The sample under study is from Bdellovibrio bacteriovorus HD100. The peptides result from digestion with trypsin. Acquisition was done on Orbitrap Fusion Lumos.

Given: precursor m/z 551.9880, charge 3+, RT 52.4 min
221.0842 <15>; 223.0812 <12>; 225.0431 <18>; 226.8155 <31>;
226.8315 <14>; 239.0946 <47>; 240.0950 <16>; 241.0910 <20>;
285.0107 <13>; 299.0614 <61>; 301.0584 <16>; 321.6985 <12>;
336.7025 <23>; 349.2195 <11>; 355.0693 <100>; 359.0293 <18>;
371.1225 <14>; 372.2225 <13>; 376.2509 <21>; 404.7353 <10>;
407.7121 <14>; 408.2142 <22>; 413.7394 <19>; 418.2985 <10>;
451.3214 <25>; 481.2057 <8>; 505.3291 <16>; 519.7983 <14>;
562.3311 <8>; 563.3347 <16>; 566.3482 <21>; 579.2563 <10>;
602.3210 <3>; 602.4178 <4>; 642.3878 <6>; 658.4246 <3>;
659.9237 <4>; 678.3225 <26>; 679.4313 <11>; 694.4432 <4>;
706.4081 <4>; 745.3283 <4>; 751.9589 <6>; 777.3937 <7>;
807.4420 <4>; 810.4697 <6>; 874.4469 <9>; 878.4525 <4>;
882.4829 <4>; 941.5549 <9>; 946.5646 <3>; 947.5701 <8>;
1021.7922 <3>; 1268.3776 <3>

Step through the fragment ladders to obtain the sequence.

Precursor record: m/z 551.9880 | charge 3+ | neutral mass 1652.942 Da.

The y ladder begins at 19.018 (water plus a proton) and is read from the C-terminus:
y1 451.3214: +432.3036 = K(+304.21)
y2 566.3482: +115.0268 = D
y3 679.4313: +113.0831 = L/I
y4 810.4697: +131.0384 = M
Subtract the last y ion from the whole peptide (MH+): 843.48 = residues left unassigned

b series | from N-terminus | start H+ (1.007):
b1 418.2985: +417.2912 = L/I with the terminal +304.21
b2 505.3291: +87.0306 = S
b3 642.3878: +137.0587 = H

Across the two ladders, b 642.3878 to the complement of y 810.4697: 202.10 = a mass that would fit T + T

Partial sequence: (+304.21)-LSH<202.10>MLDK(+304.21). Mass does not tell L from I, so L stands for either.

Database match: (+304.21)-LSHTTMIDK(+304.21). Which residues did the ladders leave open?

The gap of 202.10 is TT, calculated 202.095.
The peptide's calculated mass is 1652.942 Da.

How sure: near certain, 99%
Peak annotations: 321.70 is b3^2, 372.22 is b4^2, 413.74 is b5-18^2, 418.30 is b1, 451.32 is y1, 505.33 is b2, 566.35 is y2, 602.32 is b8^2, 642.39 is b3, 679.43 is y3, 810.47 is y4